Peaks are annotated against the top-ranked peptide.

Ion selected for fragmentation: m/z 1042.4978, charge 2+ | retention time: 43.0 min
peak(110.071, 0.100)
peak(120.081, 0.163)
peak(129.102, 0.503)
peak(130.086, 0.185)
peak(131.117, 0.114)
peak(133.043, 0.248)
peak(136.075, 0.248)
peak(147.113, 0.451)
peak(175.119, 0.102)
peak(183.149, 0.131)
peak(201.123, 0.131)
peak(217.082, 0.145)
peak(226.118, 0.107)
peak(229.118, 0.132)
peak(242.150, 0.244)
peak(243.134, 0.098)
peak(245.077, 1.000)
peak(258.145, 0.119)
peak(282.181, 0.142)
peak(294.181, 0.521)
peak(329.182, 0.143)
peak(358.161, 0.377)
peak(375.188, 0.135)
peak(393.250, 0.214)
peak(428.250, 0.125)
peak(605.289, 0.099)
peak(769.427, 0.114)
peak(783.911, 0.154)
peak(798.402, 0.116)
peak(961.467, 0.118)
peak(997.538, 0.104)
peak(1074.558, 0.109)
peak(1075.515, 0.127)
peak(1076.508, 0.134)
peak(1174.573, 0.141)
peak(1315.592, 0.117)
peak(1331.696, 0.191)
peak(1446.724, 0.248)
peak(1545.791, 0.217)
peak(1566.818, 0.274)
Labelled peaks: 147.113 [y1 +K] | 294.181 [y2 +F] | 393.250 [y3 +V] | 769.427 [y6 +YNV] | 997.538 [y8 +DI] | 1566.818 [y13] | 783.911 [y13^2] | 245.077 [b2 +DE] | 358.161 [b3 +L] | 1315.592 [b11] | 129.102 [y1-H2O] | 130.086 [y1-NH3] | 217.082 [a2] | 201.123 [int. DI-CO] | 229.118 [int. DI] | 243.134 [int. EL] | 120.081 [imm. F] | 133.043 [imm. C(cam)] | 136.075 [imm. Y]
Plausible peptides: {"DELC[Carbamidomethyl]PTENKDIYNVVFK": "90%"}
PTMs: carbamidomethylation on C4
Molecular formula: C92H142N22O31S
Mass error: -5.8 ppm
Bonds covered: 8 of 16
Protein's organism: Prevotella intermedia
Neutral mass: 2082.981 Da
Order not shown by the fragments: D1-E2, P5-K9, D10-I11, Y12-V14

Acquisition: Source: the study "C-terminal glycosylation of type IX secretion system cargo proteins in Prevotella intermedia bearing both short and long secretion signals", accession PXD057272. The material is from Prevotella intermedia ATCC 25611 = DSM 20706. Sample details: strain: ATCC 25611; medium: brain-heart infusion and tryptic soy broth with hemin, vitamin K and cysteine; time: 24 h growth. The digesting enzyme was trypsin. Mass spectrometer used: Orbitrap Fusion Lumos.